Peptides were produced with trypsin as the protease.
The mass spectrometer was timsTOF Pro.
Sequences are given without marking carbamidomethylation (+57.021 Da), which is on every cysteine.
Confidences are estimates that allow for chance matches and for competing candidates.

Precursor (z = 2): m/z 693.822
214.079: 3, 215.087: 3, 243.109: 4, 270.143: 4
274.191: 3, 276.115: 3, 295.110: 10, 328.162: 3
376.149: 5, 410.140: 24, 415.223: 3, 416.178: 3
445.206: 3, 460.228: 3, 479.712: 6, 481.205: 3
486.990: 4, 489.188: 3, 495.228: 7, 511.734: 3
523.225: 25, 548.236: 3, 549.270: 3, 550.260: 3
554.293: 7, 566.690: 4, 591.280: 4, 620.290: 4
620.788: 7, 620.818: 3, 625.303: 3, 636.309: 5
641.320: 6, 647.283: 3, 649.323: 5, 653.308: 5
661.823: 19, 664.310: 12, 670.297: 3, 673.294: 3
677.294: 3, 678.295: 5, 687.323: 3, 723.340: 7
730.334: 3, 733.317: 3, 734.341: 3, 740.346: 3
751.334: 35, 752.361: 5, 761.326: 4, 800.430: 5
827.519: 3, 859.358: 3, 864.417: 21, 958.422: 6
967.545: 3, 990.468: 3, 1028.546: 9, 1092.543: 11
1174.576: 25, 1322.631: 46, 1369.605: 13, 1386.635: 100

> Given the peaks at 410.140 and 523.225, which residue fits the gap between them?
Subtraction gives 113.085, which matches the residue mass of leucine or isoleucine (L/I) (113.084).

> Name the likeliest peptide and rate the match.
FM[Oxidation]DLLSNEM[Oxidation]VR
Conf.: 99%

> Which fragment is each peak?
274.191,y2
295.110,b2
410.140,b3
495.228,a4
523.225,b4
550.260,y4
620.290,y10++
636.309,b5
647.283,y5-NH3
661.823,precursor-CH4SO++
664.310,y5
723.340,b6
733.317,y6-H2O
751.334,y6
800.430,y7-CH4SO
864.417,y7
1028.546,y9-CH4SO
1092.543,y9
1386.635,precursor

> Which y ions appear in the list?
y2, y4, y5, y6, y7, y9 and y10.

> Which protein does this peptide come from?
FACT complex subunit SPT16 (SPT16, P32558), residues 194 to 204.